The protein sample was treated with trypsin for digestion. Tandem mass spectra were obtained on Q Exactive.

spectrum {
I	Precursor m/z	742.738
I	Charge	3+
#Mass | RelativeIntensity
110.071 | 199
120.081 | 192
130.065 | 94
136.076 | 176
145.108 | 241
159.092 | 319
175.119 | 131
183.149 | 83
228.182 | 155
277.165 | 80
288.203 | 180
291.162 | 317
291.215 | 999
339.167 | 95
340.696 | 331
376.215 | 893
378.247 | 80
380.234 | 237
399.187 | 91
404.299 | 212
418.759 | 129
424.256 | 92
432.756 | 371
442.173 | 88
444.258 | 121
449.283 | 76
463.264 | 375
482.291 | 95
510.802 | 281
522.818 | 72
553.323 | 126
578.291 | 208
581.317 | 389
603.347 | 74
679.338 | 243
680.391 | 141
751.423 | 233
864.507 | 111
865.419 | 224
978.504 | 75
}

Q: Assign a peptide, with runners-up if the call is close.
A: (+144.10)-LDAHVALVGVEIWTDGDK(+144.10), firm

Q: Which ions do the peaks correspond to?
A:
291.215 y1
376.215 b6++
581.317 b4
463.264 y3
432.756 b7++
340.696 b5++
159.092 imm. W
291.162 b4++
510.802 b9++
679.338 y5
145.108 cleaved tag
751.423 b6
865.419 y6
578.291 y4
110.071 imm. H
680.391 b5
553.323 a4
444.258 b3
864.507 b7
482.291 b8++
978.504 y7

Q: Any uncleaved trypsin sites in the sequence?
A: No site was missed.